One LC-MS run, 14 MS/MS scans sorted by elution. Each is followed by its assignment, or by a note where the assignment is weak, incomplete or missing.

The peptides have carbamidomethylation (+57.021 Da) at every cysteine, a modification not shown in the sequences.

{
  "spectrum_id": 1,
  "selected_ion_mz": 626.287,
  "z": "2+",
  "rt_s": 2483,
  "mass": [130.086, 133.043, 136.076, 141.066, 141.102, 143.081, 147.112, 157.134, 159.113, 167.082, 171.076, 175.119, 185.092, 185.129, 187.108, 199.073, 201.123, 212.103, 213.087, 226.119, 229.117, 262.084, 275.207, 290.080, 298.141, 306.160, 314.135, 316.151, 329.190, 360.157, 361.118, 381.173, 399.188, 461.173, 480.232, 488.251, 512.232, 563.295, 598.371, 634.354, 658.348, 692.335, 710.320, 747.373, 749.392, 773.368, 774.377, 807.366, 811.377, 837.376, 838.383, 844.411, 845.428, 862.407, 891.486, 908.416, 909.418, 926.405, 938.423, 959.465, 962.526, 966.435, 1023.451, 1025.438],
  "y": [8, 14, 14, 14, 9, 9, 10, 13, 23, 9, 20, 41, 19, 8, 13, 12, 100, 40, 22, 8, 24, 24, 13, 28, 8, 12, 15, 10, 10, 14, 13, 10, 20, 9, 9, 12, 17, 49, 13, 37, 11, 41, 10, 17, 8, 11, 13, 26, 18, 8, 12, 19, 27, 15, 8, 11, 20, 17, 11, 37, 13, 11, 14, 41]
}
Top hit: DLPDTM(+15.99)PQYR
Est. probability: 99%
Next best: none close
PTMs: oxidation on M6
Organism: Cupriavidus metallidurans
Measured neutral mass: 1250.559 Da
Identified fragments: immonium Y at 136.08; y1 at 175.12; a2 at 201.12; b2 at 229.12; internal PDT at 314.14; internal PDTM(+15.99) at 461.17; y8-CH4SO²⁺ at 480.23; y8²⁺ at 512.23; y4 at 563.30; y5 at 710.32; y6 at 811.38; y7-CH4SO at 862.41; y7 at 926.41; y8 at 1023.45

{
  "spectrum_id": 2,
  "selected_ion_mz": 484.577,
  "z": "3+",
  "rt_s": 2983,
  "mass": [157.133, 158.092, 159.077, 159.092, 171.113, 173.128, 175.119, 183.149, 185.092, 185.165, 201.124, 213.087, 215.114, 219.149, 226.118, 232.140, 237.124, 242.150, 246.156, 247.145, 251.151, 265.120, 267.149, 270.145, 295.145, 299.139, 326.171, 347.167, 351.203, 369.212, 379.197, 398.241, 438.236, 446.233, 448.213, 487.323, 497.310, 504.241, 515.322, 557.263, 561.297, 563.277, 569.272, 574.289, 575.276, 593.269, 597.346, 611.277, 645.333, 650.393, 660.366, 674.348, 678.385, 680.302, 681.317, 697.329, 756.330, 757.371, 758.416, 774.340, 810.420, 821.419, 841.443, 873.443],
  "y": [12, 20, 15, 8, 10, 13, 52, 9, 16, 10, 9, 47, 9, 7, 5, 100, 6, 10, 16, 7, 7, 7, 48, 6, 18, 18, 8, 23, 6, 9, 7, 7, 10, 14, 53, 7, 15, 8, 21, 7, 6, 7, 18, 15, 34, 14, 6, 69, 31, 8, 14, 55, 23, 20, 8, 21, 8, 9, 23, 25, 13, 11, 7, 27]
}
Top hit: KSLSVYYYTDGR
Est. probability: 99%
Next best: none close
PTMs: none
Organism: Cupriavidus metallidurans
Measured neutral mass: 1450.709 Da
Identified fragments: y1-NH3 at 158.09; y1 at 175.12; y2-NH3 at 215.11; y2 at 232.14; y3 at 347.17; b4-H2O at 398.24; y4 at 448.21; a5 at 487.32; b5-H2O at 497.31; b5 at 515.32; y5-H2O at 593.27; y5 at 611.28; b6-H2O at 660.37; b6 at 678.39; y6-H2O at 756.33; y6 at 774.34; b7 at 841.44

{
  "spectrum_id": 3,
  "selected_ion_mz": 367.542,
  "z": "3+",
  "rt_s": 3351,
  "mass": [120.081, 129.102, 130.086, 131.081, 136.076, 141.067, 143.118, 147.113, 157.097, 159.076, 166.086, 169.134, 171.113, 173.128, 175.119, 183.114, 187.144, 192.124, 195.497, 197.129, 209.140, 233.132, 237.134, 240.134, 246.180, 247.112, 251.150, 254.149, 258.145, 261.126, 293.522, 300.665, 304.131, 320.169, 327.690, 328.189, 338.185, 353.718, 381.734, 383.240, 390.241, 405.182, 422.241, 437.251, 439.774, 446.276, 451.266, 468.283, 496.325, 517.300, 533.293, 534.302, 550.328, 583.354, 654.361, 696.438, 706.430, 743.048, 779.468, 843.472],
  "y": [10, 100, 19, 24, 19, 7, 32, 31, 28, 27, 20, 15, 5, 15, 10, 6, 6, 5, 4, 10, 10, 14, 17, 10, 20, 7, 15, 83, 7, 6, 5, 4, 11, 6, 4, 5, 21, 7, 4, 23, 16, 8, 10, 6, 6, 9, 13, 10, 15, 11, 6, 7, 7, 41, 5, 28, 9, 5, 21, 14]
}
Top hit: TGVM(+15.99)LSLHVK
Est. probability: 99%
Next best: none close
PTMs: oxidation on M4
Organism: Cupriavidus metallidurans
Measured neutral mass: 1099.604 Da
Identified fragments: y1-H2O at 129.10; y1-NH3 at 130.09; a2 at 131.08; b2-H2O at 141.07; y1 at 147.11; b2 at 159.08; y3²⁺ at 192.12; b3-H2O at 240.13; y2 at 246.18; b3 at 258.15; internal GVM(+15.99) at 304.13; internal SLH-H2O at 320.17; internal SLH at 338.19; y3 at 383.24; y7-CH4SO²⁺ at 390.24; b4 at 405.18; y7²⁺ at 422.24; internal SLHV at 437.25; internal LSLH at 451.27; y4 at 496.33; y5 at 583.35; y6 at 696.44; y7 at 843.47

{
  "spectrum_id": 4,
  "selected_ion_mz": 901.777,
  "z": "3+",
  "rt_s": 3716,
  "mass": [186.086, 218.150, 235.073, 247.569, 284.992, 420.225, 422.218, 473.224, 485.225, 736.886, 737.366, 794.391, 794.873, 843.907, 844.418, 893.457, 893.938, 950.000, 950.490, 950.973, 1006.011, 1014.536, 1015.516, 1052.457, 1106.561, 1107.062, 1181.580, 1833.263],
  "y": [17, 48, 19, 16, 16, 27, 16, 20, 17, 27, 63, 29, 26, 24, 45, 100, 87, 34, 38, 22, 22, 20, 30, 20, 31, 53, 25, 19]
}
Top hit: VGTSM(+15.99)GQQIVVDNRPGAGGAIGSDMAAK
Est. probability: 90%
Next best: none close
PTMs: oxidation on M5
Organism: Cupriavidus metallidurans
Measured neutral mass: 2702.309 Da
Identified fragments: internal GAG at 186.09; y2 at 218.15; y4 at 420.23; y17²⁺ at 794.39; y18²⁺ at 843.91; y19²⁺ at 893.46; y20²⁺ at 950.00; y23²⁺ at 1106.56; y23²⁺+i at 1107.06

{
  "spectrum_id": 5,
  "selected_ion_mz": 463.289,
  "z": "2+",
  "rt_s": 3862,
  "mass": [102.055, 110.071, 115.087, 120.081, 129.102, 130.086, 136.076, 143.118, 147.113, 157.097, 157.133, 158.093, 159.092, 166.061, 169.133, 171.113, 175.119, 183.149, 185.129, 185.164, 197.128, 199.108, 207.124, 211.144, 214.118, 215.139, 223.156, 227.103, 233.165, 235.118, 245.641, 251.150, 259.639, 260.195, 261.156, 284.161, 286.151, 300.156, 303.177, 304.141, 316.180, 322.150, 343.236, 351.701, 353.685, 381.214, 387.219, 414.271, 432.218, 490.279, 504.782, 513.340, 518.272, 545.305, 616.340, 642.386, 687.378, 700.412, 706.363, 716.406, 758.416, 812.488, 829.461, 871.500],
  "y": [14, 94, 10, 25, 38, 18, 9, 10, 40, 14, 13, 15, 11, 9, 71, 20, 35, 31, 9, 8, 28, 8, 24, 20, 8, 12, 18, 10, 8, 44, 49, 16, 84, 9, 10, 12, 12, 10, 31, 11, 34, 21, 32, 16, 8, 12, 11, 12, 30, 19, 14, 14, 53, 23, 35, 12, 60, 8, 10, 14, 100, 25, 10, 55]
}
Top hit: IGLEVAPVK
Est. probability: 90%
Next best: none close
PTMs: none
Organism: Cupriavidus metallidurans
Measured neutral mass: 924.563 Da
Identified fragments: immonium E at 102.06; y1-H2O at 129.10; y1-NH3 at 130.09; a2 at 143.12; y1 at 147.11; b2 at 171.11; y3 at 343.24; y4 at 414.27; y5 at 513.34; y6 at 642.39; y8 at 812.49

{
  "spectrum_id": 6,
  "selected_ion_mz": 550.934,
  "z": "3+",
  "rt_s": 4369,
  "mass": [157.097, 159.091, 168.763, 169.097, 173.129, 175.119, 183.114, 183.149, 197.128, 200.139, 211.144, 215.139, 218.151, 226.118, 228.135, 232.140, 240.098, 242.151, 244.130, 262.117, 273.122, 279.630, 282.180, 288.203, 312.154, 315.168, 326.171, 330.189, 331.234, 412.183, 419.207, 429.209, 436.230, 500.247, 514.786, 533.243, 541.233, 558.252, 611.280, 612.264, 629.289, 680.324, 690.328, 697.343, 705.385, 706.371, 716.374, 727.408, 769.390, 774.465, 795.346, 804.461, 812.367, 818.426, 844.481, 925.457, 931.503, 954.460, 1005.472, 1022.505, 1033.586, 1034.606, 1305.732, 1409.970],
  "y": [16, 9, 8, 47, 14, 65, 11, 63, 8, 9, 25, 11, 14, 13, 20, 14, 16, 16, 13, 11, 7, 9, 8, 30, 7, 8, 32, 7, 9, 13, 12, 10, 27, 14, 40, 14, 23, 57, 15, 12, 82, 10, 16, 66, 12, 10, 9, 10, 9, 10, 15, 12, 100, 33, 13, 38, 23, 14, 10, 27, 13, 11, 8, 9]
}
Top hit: KDANEAPLDFNNFR
Est. probability: 99%
Next best: none close
PTMs: none
Organism: Cupriavidus metallidurans
Measured neutral mass: 1649.780 Da
Identified fragments: internal AP at 169.10; y1 at 175.12; internal PL-CO at 183.15; internal PL at 211.14; b2-H2O at 226.12; b2 at 244.13; internal FN at 262.12; b5²⁺ at 279.63; internal APL at 282.18; b3 at 315.17; internal PLD at 326.17; b4-NH3 at 412.18; y3-NH3 at 419.21; b4 at 429.21; y3 at 436.23; y4-NH3 at 533.24; b5 at 558.25; b6-H2O at 611.28; b6-NH3 at 612.26; b6 at 629.29; y5 at 697.34; y6-NH3 at 795.35; y6 at 812.37; y7 at 925.46; b9 at 954.46; y8-NH3 at 1005.47; y8 at 1022.51

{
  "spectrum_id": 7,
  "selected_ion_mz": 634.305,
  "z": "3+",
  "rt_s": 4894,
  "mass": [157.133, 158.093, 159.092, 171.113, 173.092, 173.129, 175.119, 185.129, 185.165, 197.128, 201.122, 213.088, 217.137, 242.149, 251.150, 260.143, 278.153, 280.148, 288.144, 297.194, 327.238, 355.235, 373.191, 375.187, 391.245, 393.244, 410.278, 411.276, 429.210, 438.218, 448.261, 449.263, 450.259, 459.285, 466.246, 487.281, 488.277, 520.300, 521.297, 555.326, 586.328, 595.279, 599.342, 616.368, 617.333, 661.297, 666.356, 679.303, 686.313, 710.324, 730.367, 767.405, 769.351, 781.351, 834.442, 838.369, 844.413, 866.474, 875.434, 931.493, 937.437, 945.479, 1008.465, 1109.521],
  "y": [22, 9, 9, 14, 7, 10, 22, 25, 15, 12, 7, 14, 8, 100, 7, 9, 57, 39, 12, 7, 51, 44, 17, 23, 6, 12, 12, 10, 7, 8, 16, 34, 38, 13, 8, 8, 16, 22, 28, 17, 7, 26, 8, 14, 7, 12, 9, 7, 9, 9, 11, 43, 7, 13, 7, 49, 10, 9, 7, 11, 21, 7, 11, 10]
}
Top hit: QGATTGYITAVGADSFGER
Est. probability: 99%
Next best: none close
PTMs: none
Organism: Cupriavidus metallidurans
Measured neutral mass: 1899.893 Da
Identified fragments: a2 at 158.09; y1 at 175.12; y5 at 595.28; b7-H2O at 661.30; b7 at 679.30; y6 at 710.32; y7 at 781.35; y8 at 838.37; b9-H2O at 875.43; y9 at 937.44; y10 at 1008.47; y11 at 1109.52

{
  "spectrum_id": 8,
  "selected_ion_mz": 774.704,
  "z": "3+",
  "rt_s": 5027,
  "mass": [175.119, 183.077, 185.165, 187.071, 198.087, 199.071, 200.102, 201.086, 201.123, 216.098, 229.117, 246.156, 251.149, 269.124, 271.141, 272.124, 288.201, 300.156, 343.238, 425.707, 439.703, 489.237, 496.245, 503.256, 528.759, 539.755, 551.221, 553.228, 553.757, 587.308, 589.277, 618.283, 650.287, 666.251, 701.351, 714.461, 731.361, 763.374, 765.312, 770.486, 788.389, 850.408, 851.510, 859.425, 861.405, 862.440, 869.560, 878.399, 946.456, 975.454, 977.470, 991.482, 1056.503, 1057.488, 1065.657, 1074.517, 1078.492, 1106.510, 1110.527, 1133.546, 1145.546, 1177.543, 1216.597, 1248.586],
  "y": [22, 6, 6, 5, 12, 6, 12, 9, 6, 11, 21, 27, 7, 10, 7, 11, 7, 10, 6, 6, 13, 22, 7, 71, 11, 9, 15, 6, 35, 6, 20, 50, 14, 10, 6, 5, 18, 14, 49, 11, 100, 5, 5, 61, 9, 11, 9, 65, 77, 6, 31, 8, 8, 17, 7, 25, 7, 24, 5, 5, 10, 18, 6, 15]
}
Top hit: DPSNHDVIVEAAQSAGLDGAEAR
Est. probability: 99%
Next best: none close
PTMs: none
Organism: Cupriavidus metallidurans
Measured neutral mass: 2321.090 Da
Identified fragments: y1 at 175.12; internal EA-H2O at 183.08; internal QS-H2O at 198.09; internal AQ at 200.10; internal EA at 201.09; internal VE-CO at 201.12; internal QS at 216.10; internal VE at 229.12; y2 at 246.16; internal AAQ at 271.14; a3 at 272.12; internal VEA at 300.16; b8²⁺ at 439.70; b9²⁺ at 489.24; y5 at 503.26; y11-H2O²⁺ at 528.76; b5 at 551.22; b10²⁺ at 553.76; b11²⁺ at 589.28; y6 at 618.28; internal PSNHDV at 650.29; b6 at 666.25; y7 at 731.36; b7 at 765.31; y8 at 788.39; a8 at 850.41; y9 at 859.43; b8 at 878.40; y10 at 946.46; b9 at 977.47; y11-H2O at 1056.50; y11-NH3 at 1057.49; y11 at 1074.52; b10 at 1106.51; y12 at 1145.55; b11 at 1177.54; y13 at 1216.60; b12 at 1248.59

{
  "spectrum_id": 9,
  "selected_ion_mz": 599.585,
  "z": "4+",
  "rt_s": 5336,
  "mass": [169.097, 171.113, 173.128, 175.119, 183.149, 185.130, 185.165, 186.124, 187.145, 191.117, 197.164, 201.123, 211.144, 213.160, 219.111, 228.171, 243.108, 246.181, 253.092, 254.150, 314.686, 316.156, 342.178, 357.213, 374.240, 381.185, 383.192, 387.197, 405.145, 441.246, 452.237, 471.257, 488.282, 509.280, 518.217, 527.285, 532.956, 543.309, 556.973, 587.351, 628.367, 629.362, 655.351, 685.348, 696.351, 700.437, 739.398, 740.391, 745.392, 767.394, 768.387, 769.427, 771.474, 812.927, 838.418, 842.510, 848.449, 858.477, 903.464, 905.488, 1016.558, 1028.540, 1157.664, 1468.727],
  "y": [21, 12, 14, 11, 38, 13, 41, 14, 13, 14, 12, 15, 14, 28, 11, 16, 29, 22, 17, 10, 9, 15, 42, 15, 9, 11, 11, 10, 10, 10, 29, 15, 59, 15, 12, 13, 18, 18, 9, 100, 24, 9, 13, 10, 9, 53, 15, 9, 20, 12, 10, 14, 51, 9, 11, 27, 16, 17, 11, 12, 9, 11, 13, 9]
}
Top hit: KVLSDMAIHDKPAFAAIVNQVK
Est. probability: 99%
Next best: none close
PTMs: none
Organism: Cupriavidus metallidurans
Measured neutral mass: 2394.311 Da
Identified fragments: internal PA at 169.10; internal LS-CO at 173.13; internal AI at 185.13; internal VL-CO at 185.17; internal AF-CO at 191.12; internal LS at 201.12; b2-NH3 at 211.14; internal VL at 213.16; internal AF at 219.11; b2 at 228.17; internal NQ at 243.11; y2 at 246.18; internal HD at 253.09; internal VNQ at 342.18; y3-NH3 at 357.21; y3 at 374.24; internal HDK at 381.19; internal SDMA at 405.15; internal VNQV at 441.25; y4-NH3 at 471.26; y4 at 488.28; b5 at 543.31; y5 at 587.35; y6 at 700.44; b7 at 745.39; y14²⁺ at 769.43; y7 at 771.47; b15²⁺ at 812.93; y8 at 842.51; b16²⁺ at 848.45; b8 at 858.48; y11 at 1157.66

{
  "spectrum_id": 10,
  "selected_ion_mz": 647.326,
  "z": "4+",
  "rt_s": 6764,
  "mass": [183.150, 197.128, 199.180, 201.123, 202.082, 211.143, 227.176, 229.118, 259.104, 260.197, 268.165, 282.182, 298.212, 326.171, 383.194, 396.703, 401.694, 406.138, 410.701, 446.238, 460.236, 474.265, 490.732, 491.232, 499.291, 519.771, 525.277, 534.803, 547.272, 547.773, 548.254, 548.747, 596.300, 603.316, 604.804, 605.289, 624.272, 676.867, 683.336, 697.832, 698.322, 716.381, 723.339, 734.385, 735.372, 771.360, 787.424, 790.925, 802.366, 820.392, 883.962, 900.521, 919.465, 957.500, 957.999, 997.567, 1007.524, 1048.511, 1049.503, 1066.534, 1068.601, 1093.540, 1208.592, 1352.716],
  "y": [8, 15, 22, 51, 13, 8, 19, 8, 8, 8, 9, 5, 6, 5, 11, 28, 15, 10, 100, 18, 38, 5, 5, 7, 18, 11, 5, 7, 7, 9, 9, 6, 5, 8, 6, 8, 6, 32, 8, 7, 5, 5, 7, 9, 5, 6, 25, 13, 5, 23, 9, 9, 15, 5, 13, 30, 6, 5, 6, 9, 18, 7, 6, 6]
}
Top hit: NSGM(+15.99)PAVFWLDPYRPHEAELIK
Est. probability: 90%
Next best: none close
PTMs: oxidation on M4
Organism: Cupriavidus metallidurans
Measured neutral mass: 2585.275 Da
Identified fragments: b2 at 202.08; b3 at 259.10; y2 at 260.20; b4 at 406.14; y11²⁺ at 676.87; y12²⁺ at 734.39; y13²⁺ at 790.93; y14²⁺ at 883.96; y15²⁺ at 957.50; y11 at 1352.72

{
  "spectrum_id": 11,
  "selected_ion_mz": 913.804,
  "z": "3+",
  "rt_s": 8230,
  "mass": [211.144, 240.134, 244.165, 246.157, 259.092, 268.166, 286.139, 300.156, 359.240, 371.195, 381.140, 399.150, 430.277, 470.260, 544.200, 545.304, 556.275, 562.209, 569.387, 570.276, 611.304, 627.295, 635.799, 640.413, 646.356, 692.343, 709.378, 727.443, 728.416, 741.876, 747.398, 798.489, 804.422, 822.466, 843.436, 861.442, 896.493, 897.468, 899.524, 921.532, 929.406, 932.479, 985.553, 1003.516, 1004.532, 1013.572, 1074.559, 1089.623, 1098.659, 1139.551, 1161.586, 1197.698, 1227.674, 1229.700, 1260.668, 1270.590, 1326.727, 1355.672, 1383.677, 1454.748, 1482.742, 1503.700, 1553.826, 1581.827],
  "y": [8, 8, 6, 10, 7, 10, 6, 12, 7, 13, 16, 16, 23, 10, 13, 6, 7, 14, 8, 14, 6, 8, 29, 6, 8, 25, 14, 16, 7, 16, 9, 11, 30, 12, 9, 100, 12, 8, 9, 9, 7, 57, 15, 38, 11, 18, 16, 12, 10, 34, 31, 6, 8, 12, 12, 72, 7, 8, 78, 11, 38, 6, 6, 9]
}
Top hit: ALDAVVEDCVNAVGVDVNTASAPLLAR
Est. probability: 90%
Next best: none close
PTMs: only the fixed ones
Organism: Cupriavidus metallidurans
Measured neutral mass: 2738.390 Da
Identified fragments: y2 at 246.16; b3 at 300.16; y3 at 359.24; b4 at 371.20; b5 at 470.26; y5 at 569.39; y6 at 640.41; y7 at 727.44; y8 at 798.49; y9 at 899.52; y10 at 1013.57; y12 at 1227.67; y13 at 1326.73

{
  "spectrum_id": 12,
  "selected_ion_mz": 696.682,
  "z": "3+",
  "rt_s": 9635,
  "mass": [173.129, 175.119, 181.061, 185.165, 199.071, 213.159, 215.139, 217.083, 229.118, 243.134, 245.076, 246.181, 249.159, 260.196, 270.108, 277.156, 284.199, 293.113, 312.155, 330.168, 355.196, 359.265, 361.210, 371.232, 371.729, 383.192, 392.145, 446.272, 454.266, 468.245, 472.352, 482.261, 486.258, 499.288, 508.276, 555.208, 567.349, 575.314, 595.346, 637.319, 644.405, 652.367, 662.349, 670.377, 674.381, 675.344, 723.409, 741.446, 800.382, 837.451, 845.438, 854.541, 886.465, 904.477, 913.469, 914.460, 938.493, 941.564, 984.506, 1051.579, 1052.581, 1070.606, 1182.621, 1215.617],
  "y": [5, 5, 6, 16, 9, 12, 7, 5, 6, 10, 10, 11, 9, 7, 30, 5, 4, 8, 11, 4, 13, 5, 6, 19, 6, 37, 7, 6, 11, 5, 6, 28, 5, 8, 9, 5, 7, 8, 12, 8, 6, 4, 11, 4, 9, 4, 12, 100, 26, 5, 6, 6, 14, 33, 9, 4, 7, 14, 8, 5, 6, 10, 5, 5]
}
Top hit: EDLPWQHMLTYVESAIR
Est. probability: 90%
Next best: none close
PTMs: none
Organism: Cupriavidus metallidurans
Measured neutral mass: 2087.024 Da
Identified fragments: y1 at 175.12; a2 at 217.08; b2 at 245.08; a3 at 330.17; y4 at 446.27; y5 at 575.31; y6 at 674.38; y7 at 837.45; y15-H2O²⁺ at 913.47; y8 at 938.49; y9 at 1051.58; y9+i at 1052.58; y10 at 1182.62
Another precursor seems to contribute: ELKDIAAYIESLPGDLVLK [z=3] - b2 at 243.13; y2 at 260.20; y3 at 359.27; y4 at 472.35; b4 at 486.26; b6 at 670.38; y7 at 741.45; b8 at 904.48; y9 at 941.56; y10 at 1070.61

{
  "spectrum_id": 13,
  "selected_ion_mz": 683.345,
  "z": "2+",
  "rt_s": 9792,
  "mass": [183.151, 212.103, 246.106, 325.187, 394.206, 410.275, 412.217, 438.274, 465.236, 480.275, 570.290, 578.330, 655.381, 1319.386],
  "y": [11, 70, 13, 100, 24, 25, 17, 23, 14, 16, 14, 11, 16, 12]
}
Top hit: QPVSEHEDGLVR
Est. probability: 40%
Next best: none close
Measured neutral mass: 1364.675 Da
Identified fragments: b3 at 325.19; b4-H2O at 394.21; b4 at 412.22

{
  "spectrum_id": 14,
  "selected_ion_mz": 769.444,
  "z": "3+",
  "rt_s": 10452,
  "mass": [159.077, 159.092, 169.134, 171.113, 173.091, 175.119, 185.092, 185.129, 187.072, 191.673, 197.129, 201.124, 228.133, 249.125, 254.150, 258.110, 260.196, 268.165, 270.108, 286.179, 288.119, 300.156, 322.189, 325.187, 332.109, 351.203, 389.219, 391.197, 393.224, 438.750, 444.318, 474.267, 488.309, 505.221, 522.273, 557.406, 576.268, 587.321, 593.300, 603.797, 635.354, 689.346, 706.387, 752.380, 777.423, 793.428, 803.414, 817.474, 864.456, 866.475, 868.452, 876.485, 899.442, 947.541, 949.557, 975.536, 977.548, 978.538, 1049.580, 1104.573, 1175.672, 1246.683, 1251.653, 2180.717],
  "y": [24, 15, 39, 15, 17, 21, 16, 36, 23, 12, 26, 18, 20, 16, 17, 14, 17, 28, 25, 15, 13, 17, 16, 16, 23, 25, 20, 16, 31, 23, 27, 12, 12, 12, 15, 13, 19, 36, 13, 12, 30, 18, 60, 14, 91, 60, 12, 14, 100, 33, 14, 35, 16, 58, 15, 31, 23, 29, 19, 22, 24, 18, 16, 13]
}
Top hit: GHVLEGLAVALANIDEFIAIIK
Est. probability: 90%
Next best: none close
PTMs: none
Organism: Cupriavidus metallidurans
Measured neutral mass: 2305.310 Da
Identified fragments: y2 at 260.20; internal LEG at 300.16; b8²⁺ at 389.22; b9²⁺ at 438.75; y4 at 444.32; b10²⁺ at 474.27; y5 at 557.41; b6 at 593.30; b7 at 706.39; b8 at 777.42; b16-NH3²⁺ at 793.43; b9 at 876.49; b10 at 947.54; y10 at 1175.67; y11 at 1246.68
Another precursor seems to contribute: GVPVATFAIGEAGAANAALHAIATLATTDDALASALEAFR [z=5] - y1 at 175.12; b3 at 254.15; y2 at 322.19; y3 at 393.22; y5 at 635.35; y8 at 864.46

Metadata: In terms of species, the sample is from Cupriavidus metallidurans CH34. Peptides were produced with trypsin as the protease. The fragmentation method was HCD, and the measurements were made on Orbitrap Exploris 480.